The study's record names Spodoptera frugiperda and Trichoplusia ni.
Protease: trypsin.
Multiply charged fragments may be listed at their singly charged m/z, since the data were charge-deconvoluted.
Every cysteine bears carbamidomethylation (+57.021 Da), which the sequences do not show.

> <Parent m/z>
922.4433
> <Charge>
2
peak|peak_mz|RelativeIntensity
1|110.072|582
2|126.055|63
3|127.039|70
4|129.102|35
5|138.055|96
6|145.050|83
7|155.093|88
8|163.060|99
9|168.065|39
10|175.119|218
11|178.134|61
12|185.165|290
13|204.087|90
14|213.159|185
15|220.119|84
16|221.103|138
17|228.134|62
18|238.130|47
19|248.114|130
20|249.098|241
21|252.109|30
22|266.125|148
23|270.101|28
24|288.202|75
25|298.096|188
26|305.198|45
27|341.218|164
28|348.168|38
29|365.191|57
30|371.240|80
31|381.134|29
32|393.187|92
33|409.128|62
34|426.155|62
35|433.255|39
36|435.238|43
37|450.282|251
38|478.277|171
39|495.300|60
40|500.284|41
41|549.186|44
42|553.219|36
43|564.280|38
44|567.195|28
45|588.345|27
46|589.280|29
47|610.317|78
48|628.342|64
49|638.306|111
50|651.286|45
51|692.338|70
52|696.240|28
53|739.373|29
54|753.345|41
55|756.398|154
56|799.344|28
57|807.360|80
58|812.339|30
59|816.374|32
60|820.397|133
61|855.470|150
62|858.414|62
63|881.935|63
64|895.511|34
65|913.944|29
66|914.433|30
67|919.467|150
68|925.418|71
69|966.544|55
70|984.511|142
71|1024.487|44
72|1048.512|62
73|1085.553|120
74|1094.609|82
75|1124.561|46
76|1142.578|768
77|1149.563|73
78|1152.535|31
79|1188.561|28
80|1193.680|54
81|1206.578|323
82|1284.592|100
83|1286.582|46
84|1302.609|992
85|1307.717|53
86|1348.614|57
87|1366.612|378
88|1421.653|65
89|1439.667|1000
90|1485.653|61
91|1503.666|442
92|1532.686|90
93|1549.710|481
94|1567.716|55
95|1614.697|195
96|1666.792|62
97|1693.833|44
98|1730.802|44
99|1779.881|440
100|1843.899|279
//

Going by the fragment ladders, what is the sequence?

Neutral mass 1842.872 Da (precursor m/z 922.4433, 2+).

Start at 19.018 (water plus a proton) and follow the y series from the C-terminus:
y1 175.119: +156.101 = R
y2 288.202: +113.083 = L/I
y3 435.238: +147.036 = M(+15.99)
y4 564.280: +129.042 = E
y5 692.338: +128.058 = Q
y6 820.397: +128.059 = Q
y7 919.467: +99.070 = V
y8 1048.512: +129.045 = E
y9 1149.563: +101.051 = T
y10 1206.578: +57.015 = G
y11 1366.612: +160.034 = C(+57.02)
y12 1503.666: +137.054 = H
y14 1730.802: +227.136 = a gap, perhaps A + R, or L/I + N, or Q + V
The gap from the last y ion to the whole peptide (MH+) is 113.08, which corresponds to L/I

Here is the b series, read from the N-terminus and starting from a proton (1.007):
b2 213.159: +212.152 = a gap, perhaps L/I + V
b3 341.218: +128.059 = Q
b4 478.277: +137.059 = H
b5 638.306: +160.029 = C(+57.02)
b 925.418: +287.112 = a gap, perhaps T + W
b 1024.487: +99.069 = V

Between the cleavages of b 213.159 and y 1730.802, by the precursor mass: 99.07 = V

Match = IVQHCGTEVQQEM(ox)LR, mass (calc.) = 1842.872 Da. Note that the steps do not separate L from I.

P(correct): 99%
Interpreted peaks:
m/z 175.12: y1
m/z 288.20: y2
m/z 435.24: y3
m/z 564.28: y4
m/z 692.34: y5
m/z 820.40: y6
m/z 919.47: y7
m/z 1048.51: y8
m/z 1149.56: y9
m/z 1206.58: y10
m/z 1366.61: y11
m/z 1503.67: y12
m/z 1730.80: y14
m/z 213.16: b2
m/z 341.22: b3
m/z 478.28: b4
m/z 638.31: b5
m/z 925.42: b8
m/z 1024.49: b9
m/z 371.24: y3-CH4SO
m/z 500.28: y4-CH4SO
m/z 628.34: y5-CH4SO
m/z 756.40: y6-CH4SO
m/z 855.47: y7-CH4SO
m/z 984.51: y8-CH4SO
m/z 1085.55: y9-CH4SO
m/z 1142.58: y10-CH4SO
m/z 1188.56: y10-H2O
m/z 1302.61: y11-CH4SO
m/z 1439.67: y12-CH4SO
m/z 1485.65: y12-H2O
m/z 1614.70: y13-NH3
m/z 807.36: y13-H2O(2+)
m/z 1666.79: y14-CH4SO
m/z 185.17: a2
m/z 450.28: a4
m/z 610.32: a5
m/z 365.19: internal VQH
m/z 426.16: internal QHC
m/z 110.07: Imm-H